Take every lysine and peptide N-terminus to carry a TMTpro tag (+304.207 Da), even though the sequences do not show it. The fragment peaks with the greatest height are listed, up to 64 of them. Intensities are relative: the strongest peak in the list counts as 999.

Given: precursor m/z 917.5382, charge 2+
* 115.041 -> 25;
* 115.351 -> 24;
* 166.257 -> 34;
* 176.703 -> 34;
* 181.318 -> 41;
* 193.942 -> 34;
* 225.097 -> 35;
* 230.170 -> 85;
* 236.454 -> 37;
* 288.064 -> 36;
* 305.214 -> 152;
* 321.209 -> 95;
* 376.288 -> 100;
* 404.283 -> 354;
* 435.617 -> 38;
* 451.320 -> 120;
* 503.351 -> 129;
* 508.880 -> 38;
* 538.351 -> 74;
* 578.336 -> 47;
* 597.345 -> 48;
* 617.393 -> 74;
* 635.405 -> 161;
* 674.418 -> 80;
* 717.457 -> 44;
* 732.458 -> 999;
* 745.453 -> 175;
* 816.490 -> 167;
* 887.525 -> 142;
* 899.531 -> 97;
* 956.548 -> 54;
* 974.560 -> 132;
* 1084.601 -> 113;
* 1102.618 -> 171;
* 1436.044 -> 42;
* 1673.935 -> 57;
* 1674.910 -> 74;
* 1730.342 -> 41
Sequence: VVNGAAASQPPSK, 99%
Chemical formula: C68[13C]14H138N18[15N]4O24
Error: +0.7 ppm
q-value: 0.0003
Protein match: Splicing factor 3B subunit 1 (Sf3b1, Q99NB9)
Protein positions: 183-195
Species: Mus musculus
Neutral mass: 1833.062 Da
Order not shown by the fragments: none
Fragment annotation: [(451.320, "y1"), (538.351, "y2"), (635.405, "y3"), (732.458, "y4"), (404.283, "b1"), (503.351, "b2"), (617.393, "b3"), (674.418, "b4"), (745.453, "b5"), (816.490, "b6"), (887.525, "b7"), (974.560, "b8"), (1102.618, "b9"), (956.548, "b8-H2O"), (1084.601, "b9-H2O"), (376.288, "a1"), (717.457, "a5"), (305.214, "intact tag")]

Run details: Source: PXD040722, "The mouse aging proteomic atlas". Sampled organism(s): Mus musculus. Sample details: strain: C57BL/6J; genotype: wild type; mixed in run: ages 6, 15, 24 and 30 months. Proteins were subjected to digestion with trypsin. Data were collected on Orbitrap Fusion Lumos.